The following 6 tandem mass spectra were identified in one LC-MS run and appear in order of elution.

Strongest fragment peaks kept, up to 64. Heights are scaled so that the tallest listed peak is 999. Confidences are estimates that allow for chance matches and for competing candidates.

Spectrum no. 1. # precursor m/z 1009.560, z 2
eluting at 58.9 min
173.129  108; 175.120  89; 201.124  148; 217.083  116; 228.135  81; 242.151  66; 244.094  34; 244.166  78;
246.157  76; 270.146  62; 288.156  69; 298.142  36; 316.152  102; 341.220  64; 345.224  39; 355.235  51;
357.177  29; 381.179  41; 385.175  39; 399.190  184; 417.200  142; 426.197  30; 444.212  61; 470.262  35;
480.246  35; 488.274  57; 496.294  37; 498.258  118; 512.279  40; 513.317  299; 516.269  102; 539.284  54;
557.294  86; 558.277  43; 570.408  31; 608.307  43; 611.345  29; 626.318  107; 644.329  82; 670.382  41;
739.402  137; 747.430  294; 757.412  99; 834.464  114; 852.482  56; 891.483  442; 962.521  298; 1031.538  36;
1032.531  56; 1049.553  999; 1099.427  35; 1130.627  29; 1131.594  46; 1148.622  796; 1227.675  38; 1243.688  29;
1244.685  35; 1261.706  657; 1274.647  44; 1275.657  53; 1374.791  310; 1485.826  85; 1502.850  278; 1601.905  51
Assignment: SISEVQLLVSAGSPHPAVAR - near certain
Organism: Zalophus californianus
Neutral mass: 2017.105 Da
Labelled peaks:
173.129  108 [a2]; 175.120  89 [y1]; 201.124  148 [b2]; 217.083  116 [internal SE]; 228.135  81 [internal VQ]; 242.151  66 [internal QL]; 244.094  34 [unknown]; 244.166  78 [unknown];
246.157  76 [y2]; 270.146  62 [b3-18]; 288.156  69 [b3]; 298.142  36 [internal SEV-18]; 316.152  102 [internal SEV]; 341.220  64 [internal VQL]; 345.224  39 [y3]; 355.235  51 [internal QLL];
357.177  29 [internal EVQ]; 381.179  41 [unknown]; 385.175  39 [unknown]; 399.190  184 [b4-18]; 417.200  142 [b4]; 426.197  30 [unknown]; 444.212  61 [internal SEVQ]; 470.262  35 [internal EVQL];
480.246  35 [unknown]; 488.274  57 [a5]; 496.294  37 [y5-17]; 498.258  118 [b5-18]; 512.279  40 [unknown]; 513.317  299 [y5]; 516.269  102 [b5]; 539.284  54 [unknown];
557.294  86 [unknown]; 558.277  43 [unknown]; 570.408  31 [unknown]; 608.307  43 [unknown]; 611.345  29 [unknown]; 626.318  107 [b6-18]; 644.329  82 [b6]; 670.382  41 [unknown];
739.402  137 [b7-18]; 747.430  294 [y7]; 757.412  99 [b7]; 834.464  114 [y8]; 852.482  56 [b8-18]; 891.483  442 [y9]; 962.521  298 [y10]; 1031.538  36 [y11-18];
1032.531  56 [y11-17]; 1049.553  999 [y11]; 1099.427  35 [unknown]; 1130.627  29 [unknown]; 1131.594  46 [y12-17]; 1148.622  796 [y12]; 1227.675  38 [unknown]; 1243.688  29 [y13-18];
1244.685  35 [y13-17]; 1261.706  657 [y13]; 1274.647  44 [unknown]; 1275.657  53 [unknown]; 1374.791  310 [y14]; 1485.826  85 [y15-17]; 1502.850  278 [y15]; 1601.905  51 [y16]

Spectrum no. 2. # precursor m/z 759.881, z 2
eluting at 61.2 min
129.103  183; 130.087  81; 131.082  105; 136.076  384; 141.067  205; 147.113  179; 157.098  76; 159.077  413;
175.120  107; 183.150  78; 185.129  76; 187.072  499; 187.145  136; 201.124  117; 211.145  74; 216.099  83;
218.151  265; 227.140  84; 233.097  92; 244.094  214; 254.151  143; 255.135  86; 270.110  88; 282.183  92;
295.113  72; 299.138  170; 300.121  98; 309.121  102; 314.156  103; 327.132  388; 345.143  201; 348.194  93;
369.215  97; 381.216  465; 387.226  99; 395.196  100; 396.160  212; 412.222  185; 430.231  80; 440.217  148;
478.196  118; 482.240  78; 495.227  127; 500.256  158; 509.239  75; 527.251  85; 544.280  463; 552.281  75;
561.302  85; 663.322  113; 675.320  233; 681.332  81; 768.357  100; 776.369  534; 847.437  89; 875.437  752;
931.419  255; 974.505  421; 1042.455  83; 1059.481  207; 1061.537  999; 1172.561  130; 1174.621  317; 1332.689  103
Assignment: GEGTLSVVTMYYAK - near certain
Organism: Zalophus californianus
Neutral mass: 1517.747 Da
Labelled peaks:
129.103  183 [y1-18]; 130.087  81 [y1-17]; 131.082  105 [unknown]; 136.076  384 [imm Y]; 141.067  205 [unknown]; 147.113  179 [y1]; 157.098  76 [unknown]; 159.077  413 [a2];
175.120  107 [unknown]; 183.150  78 [unknown]; 185.129  76 [unknown]; 187.072  499 [b2]; 187.145  136 [unknown]; 201.124  117 [y2-17]; 211.145  74 [unknown]; 216.099  83 [a3];
218.151  265 [y2]; 227.140  84 [unknown]; 233.097  92 [internal TM]; 244.094  214 [b3]; 254.151  143 [unknown]; 255.135  86 [unknown]; 270.110  88 [unknown]; 282.183  92 [unknown];
295.113  72 [internal MY]; 299.138  170 [unknown]; 300.121  98 [unknown]; 309.121  102 [unknown]; 314.156  103 [unknown]; 327.132  388 [b4-18]; 345.143  201 [b4]; 348.194  93 [unknown];
369.215  97 [unknown]; 381.216  465 [y3]; 387.226  99 [internal SVVT]; 395.196  100 [unknown]; 396.160  212 [internal TMY]; 412.222  185 [unknown]; 430.231  80 [unknown]; 440.217  148 [b5-18];
478.196  118 [unknown]; 482.240  78 [unknown]; 495.227  127 [internal VTMY]; 500.256  158 [unknown]; 509.239  75 [unknown]; 527.251  85 [b6-18]; 544.280  463 [y4]; 552.281  75 [unknown];
561.302  85 [unknown]; 663.322  113 [unknown]; 675.320  233 [y5]; 681.332  81 [unknown]; 768.357  100 [unknown]; 776.369  534 [y6]; 847.437  89 [unknown]; 875.437  752 [y7];
931.419  255 [unknown]; 974.505  421 [y8]; 1042.455  83 [unknown]; 1059.481  207 [unknown]; 1061.537  999 [y9]; 1172.561  130 [unknown]; 1174.621  317 [y10]; 1332.689  103 [y12]

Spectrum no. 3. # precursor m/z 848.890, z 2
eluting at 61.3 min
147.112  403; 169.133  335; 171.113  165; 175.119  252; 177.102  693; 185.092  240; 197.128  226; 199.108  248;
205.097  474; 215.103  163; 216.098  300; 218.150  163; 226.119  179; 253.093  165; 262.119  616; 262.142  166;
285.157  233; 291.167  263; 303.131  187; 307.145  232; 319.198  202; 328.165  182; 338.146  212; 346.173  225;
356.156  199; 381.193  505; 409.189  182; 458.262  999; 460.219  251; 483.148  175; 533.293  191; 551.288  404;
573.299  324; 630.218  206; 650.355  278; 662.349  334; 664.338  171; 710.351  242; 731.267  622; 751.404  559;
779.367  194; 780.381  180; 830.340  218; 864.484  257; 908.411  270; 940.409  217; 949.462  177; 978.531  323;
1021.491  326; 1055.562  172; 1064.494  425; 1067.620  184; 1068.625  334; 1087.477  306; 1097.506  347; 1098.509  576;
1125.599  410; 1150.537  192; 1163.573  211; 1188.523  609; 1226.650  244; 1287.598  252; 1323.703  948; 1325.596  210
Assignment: TTTNEELEDMLESGK - very likely
Organism: Zalophus californianus
Neutral mass: 1695.765 Da
Labelled peaks:
147.112  403 [y1]; 169.133  335 [unknown]; 171.113  165 [unknown]; 175.119  252 [unknown]; 177.102  693 [unknown]; 185.092  240 [b2-18]; 197.128  226 [unknown]; 199.108  248 [unknown];
205.097  474 [unknown]; 215.103  163 [unknown]; 216.098  300 [unknown]; 218.150  163 [unknown]; 226.119  179 [unknown]; 253.093  165 [unknown]; 262.119  616 [unknown]; 262.142  166 [unknown];
285.157  233 [unknown]; 291.167  263 [y3]; 303.131  187 [unknown]; 307.145  232 [unknown]; 319.198  202 [unknown]; 328.165  182 [unknown]; 338.146  212 [unknown]; 346.173  225 [unknown];
356.156  199 [unknown]; 381.193  505 [unknown]; 409.189  182 [unknown]; 458.262  999 [unknown]; 460.219  251 [unknown]; 483.148  175 [unknown]; 533.293  191 [y5]; 551.288  404 [unknown];
573.299  324 [unknown]; 630.218  206 [unknown]; 650.355  278 [unknown]; 662.349  334 [unknown]; 664.338  171 [y6]; 710.351  242 [unknown]; 731.267  622 [unknown]; 751.404  559 [unknown];
779.367  194 [y7]; 780.381  180 [unknown]; 830.340  218 [unknown]; 864.484  257 [unknown]; 908.411  270 [y8]; 940.409  217 [unknown]; 949.462  177 [unknown]; 978.531  323 [unknown];
1021.491  326 [y9]; 1055.562  172 [unknown]; 1064.494  425 [unknown]; 1067.620  184 [unknown]; 1068.625  334 [unknown]; 1087.477  306 [unknown]; 1097.506  347 [unknown]; 1098.509  576 [unknown];
1125.599  410 [unknown]; 1150.537  192 [y10]; 1163.573  211 [unknown]; 1188.523  609 [unknown]; 1226.650  244 [unknown]; 1287.598  252 [unknown]; 1323.703  948 [unknown]; 1325.596  210 [unknown]
Probable co-eluting peptide: STGGAPTFNITVTMTAK, 2+, precursor 848.93. Ions: 218.150 y2 | 303.131 b4 | 319.198 y3 | 551.288 y5 | 650.355 y6 | 751.404 y7 | 864.484 y8 | 978.531 y9 | 1125.599 y10 | 1226.650 y11 | 1323.703 y12

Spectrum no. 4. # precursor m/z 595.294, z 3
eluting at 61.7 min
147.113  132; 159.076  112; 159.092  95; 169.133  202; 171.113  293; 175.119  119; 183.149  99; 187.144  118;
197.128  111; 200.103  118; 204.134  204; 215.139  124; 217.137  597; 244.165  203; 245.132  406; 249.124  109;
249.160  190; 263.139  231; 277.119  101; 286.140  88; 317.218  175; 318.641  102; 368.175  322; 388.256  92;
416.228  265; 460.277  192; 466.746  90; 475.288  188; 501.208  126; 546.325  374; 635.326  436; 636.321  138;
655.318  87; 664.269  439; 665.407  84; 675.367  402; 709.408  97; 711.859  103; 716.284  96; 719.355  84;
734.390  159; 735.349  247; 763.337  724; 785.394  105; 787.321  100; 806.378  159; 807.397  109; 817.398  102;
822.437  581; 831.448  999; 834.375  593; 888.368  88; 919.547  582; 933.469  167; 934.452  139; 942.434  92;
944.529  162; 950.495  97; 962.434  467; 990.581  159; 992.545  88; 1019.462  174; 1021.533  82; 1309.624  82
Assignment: DGGRDYVAQFEASALGK - near certain
Organism: Zalophus californianus
Neutral mass: 1782.860 Da
Labelled peaks:
147.113  132 [y1]; 159.076  112 [unknown]; 159.092  95 [unknown]; 169.133  202 [unknown]; 171.113  293 [unknown]; 175.119  119 [unknown]; 183.149  99 [unknown]; 187.144  118 [unknown];
197.128  111 [unknown]; 200.103  118 [unknown]; 204.134  204 [y2]; 215.139  124 [unknown]; 217.137  597 [unknown]; 244.165  203 [unknown]; 245.132  406 [unknown]; 249.124  109 [unknown];
249.160  190 [unknown]; 263.139  231 [unknown]; 277.119  101 [unknown]; 286.140  88 [unknown]; 317.218  175 [y3]; 318.641  102 [unknown]; 368.175  322 [unknown]; 388.256  92 [y4];
416.228  265 [unknown]; 460.277  192 [unknown]; 466.746  90 [y9-18^2]; 475.288  188 [y5]; 501.208  126 [b5]; 546.325  374 [y6]; 635.326  436 [unknown]; 636.321  138 [unknown];
655.318  87 [unknown]; 664.269  439 [b6]; 665.407  84 [unknown]; 675.367  402 [y7]; 709.408  97 [unknown]; 711.859  103 [unknown]; 716.284  96 [unknown]; 719.355  84 [unknown];
734.390  159 [unknown]; 735.349  247 [unknown]; 763.337  724 [b7]; 785.394  105 [unknown]; 787.321  100 [unknown]; 806.378  159 [a8]; 807.397  109 [unknown]; 817.398  102 [unknown];
822.437  581 [y8]; 831.448  999 [unknown]; 834.375  593 [b8]; 888.368  88 [unknown]; 919.547  582 [unknown]; 933.469  167 [y9-17]; 934.452  139 [unknown]; 942.434  92 [unknown];
944.529  162 [unknown]; 950.495  97 [y9]; 962.434  467 [b9]; 990.581  159 [unknown]; 992.545  88 [unknown]; 1019.462  174 [unknown]; 1021.533  82 [y10]; 1309.624  82 [unknown]

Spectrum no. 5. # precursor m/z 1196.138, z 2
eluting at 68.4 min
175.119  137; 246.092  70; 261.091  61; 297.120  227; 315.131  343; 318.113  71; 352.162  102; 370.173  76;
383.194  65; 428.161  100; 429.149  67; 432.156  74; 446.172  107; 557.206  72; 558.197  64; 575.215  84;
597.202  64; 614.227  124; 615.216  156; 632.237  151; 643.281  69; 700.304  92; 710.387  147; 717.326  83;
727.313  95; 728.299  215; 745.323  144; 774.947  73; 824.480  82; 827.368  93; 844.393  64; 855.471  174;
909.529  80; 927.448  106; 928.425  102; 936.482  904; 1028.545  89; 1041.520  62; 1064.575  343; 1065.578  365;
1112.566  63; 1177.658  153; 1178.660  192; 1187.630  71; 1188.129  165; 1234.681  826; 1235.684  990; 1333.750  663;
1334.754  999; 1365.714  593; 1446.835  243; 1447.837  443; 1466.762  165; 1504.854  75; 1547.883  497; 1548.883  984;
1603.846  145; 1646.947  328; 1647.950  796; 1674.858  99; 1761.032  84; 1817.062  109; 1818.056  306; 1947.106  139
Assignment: EANMEGIVTIVGLKPETTYAVR - near certain
Organism: Zalophus californianus
Neutral mass: 2390.261 Da
Labelled peaks:
175.119  137 [y1]; 246.092  70 [internal NM]; 261.091  61 [internal ME]; 297.120  227 [b3-18]; 315.131  343 [b3]; 318.113  71 [internal MEG]; 352.162  102 [unknown]; 370.173  76 [unknown];
383.194  65 [unknown]; 428.161  100 [b4-18]; 429.149  67 [b4-17]; 432.156  74 [internal NMEG]; 446.172  107 [b4]; 557.206  72 [b5-18]; 558.197  64 [unknown]; 575.215  84 [b5];
597.202  64 [unknown]; 614.227  124 [b6-18]; 615.216  156 [unknown]; 632.237  151 [b6]; 643.281  69 [unknown]; 700.304  92 [unknown]; 710.387  147 [y6]; 717.326  83 [a7];
727.313  95 [b7-18]; 728.299  215 [b7-17]; 745.323  144 [b7]; 774.947  73 [unknown]; 824.480  82 [unknown]; 827.368  93 [b8-17]; 844.393  64 [b8]; 855.471  174 [unknown];
909.529  80 [unknown]; 927.448  106 [unknown]; 928.425  102 [unknown]; 936.482  904 [y8]; 1028.545  89 [unknown]; 1041.520  62 [unknown]; 1064.575  343 [y9]; 1065.578  365 [y9+i];
1112.566  63 [unknown]; 1177.658  153 [y10]; 1178.660  192 [y10+i]; 1187.630  71 [precursor-17^2]; 1188.129  165 [precursor-17^2+i]; 1234.681  826 [y11]; 1235.684  990 [y11+i]; 1333.750  663 [y12];
1334.754  999 [y12+i]; 1365.714  593 [unknown]; 1446.835  243 [y13]; 1447.837  443 [unknown]; 1466.762  165 [unknown]; 1504.854  75 [unknown]; 1547.883  497 [y14]; 1548.883  984 [unknown];
1603.846  145 [unknown]; 1646.947  328 [y15]; 1647.950  796 [unknown]; 1674.858  99 [unknown]; 1761.032  84 [unknown]; 1817.062  109 [y17]; 1818.056  306 [unknown]; 1947.106  139 [unknown]
Probable co-eluting peptide: LTLYDIAHTPGVAADLSHIETR, 2+, precursor 1197.13. Ions: 855.471 y7 | 1028.545 b9 | 1112.566 y10 | 1365.714 y13 | 1466.762 y14 | 1674.858 y16

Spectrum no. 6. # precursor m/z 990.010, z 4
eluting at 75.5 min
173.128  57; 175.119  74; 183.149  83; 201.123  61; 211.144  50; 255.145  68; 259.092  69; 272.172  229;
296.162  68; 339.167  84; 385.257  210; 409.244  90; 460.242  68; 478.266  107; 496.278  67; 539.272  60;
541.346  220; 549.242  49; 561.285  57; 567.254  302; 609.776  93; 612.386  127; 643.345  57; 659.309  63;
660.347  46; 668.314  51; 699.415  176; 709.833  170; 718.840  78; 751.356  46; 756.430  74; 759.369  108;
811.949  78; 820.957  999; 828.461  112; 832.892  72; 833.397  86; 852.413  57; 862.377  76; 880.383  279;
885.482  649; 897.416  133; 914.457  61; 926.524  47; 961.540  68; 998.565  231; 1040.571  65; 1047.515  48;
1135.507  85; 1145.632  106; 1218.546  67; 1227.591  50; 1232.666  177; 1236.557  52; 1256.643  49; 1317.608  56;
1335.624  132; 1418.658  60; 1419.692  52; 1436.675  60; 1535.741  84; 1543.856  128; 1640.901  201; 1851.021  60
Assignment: THEAGAPSEPSATVTVEELEAPLPPTLSFLGESAGVLPR - near certain
Organism: Zalophus californianus
Neutral mass: 3956.011 Da
Labelled peaks:
173.128  57 [internal TV-28]; 175.119  74 [y1]; 183.149  83 [internal PL-28]; 201.123  61 [internal TV]; 211.144  50 [internal PL]; 255.145  68 [y2-17]; 259.092  69 [internal EE]; 272.172  229 [y2];
296.162  68 [internal PPT]; 339.167  84 [unknown]; 385.257  210 [y3]; 409.244  90 [internal LPPT]; 460.242  68 [unknown]; 478.266  107 [unknown]; 496.278  67 [internal PPTLS]; 539.272  60 [unknown];
541.346  220 [y5]; 549.242  49 [b6-18]; 561.285  57 [unknown]; 567.254  302 [b6]; 609.776  93 [b13-18^2]; 612.386  127 [y6]; 643.345  57 [internal PPTLSF]; 659.309  63 [b14-18^2];
660.347  46 [unknown]; 668.314  51 [b14^2]; 699.415  176 [y7]; 709.833  170 [b15-18^2]; 718.840  78 [b15^2]; 751.356  46 [unknown]; 756.430  74 [unknown]; 759.369  108 [b16-18^2];
811.949  78 [y16-18^2]; 820.957  999 [y16^2]; 828.461  112 [y8]; 832.892  72 [b17^2]; 833.397  86 [b17^2+i]; 852.413  57 [unknown]; 862.377  76 [b9-18]; 880.383  279 [b9];
885.482  649 [y9]; 897.416  133 [b18^2]; 914.457  61 [unknown]; 926.524  47 [unknown]; 961.540  68 [y19^2]; 998.565  231 [y10]; 1040.571  65 [unknown]; 1047.515  48 [unknown];
1135.507  85 [b12]; 1145.632  106 [y11]; 1218.546  67 [b13-18]; 1227.591  50 [unknown]; 1232.666  177 [y12]; 1236.557  52 [b13]; 1256.643  49 [unknown]; 1317.608  56 [b14-18];
1335.624  132 [b14]; 1418.658  60 [b15-18]; 1419.692  52 [unknown]; 1436.675  60 [b15]; 1535.741  84 [b16]; 1543.856  128 [y15]; 1640.901  201 [y16]; 1851.021  60 [unknown]

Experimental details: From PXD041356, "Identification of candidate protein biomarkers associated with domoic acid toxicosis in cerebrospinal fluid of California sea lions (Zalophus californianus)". Sampled organism(s): Zalophus californianus. The protease used was trypsin. Data were collected on Orbitrap Fusion Lumos.